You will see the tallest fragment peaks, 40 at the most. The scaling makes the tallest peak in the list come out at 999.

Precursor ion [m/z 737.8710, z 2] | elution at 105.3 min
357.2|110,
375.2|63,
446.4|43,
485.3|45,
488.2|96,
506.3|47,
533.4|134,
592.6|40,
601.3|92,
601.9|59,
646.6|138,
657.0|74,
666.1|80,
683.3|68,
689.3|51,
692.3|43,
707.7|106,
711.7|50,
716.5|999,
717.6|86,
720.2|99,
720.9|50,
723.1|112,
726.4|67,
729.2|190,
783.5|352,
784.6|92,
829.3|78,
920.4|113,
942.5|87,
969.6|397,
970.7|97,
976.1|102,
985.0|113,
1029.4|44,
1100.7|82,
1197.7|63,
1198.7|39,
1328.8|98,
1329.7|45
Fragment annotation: 446.4: y4 | 533.4: y5 +S | 646.6: y6 +L | 783.5: y7 +H | 969.6: y8 +W | 485.3: y8²⁺ | 1100.7: y9 +M | 601.3: y10²⁺ +T | 666.1: y11²⁺ +E | 375.2: b3 +(carb)-TET | 506.3: b4 +M | 692.3: b5 +W | 829.3: b6 +H | 942.5: b7 +L | 1029.4: b8 +S | 1328.8: b11 +SVI | 592.6: y10-H2O²⁺ | 657.0: y11-H2O²⁺ | 357.2: b3-H2O | 488.2: b4-H2O | 1197.7: b10-H2O | 729.2: precursor-H2O²⁺ | 784.6: y7 iso1 | 970.7: y8 iso1 | 1198.7: b10-H2O iso1 | 1329.7: b11 iso1
Possible identities:
  (carb)-TETMWHLSSVIK [good]
Mods: carbamylation on the N-terminus
Intensity explained: 56%
Bond coverage: 9 of 11
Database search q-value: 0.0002
Protein's organism: Bacillus subtilis

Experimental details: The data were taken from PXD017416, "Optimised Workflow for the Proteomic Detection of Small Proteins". Sample from Bacillus subtilis subsp. subtilis str. 168. Experimental condition: strain: 168 trp+; material: cells; extract: Lys-C digest; method: LTQ Orbitrap Elite, CID. Fragmentation type: CID. Low-resolution MS/MS; allow 0.5 m/z on fragment masses.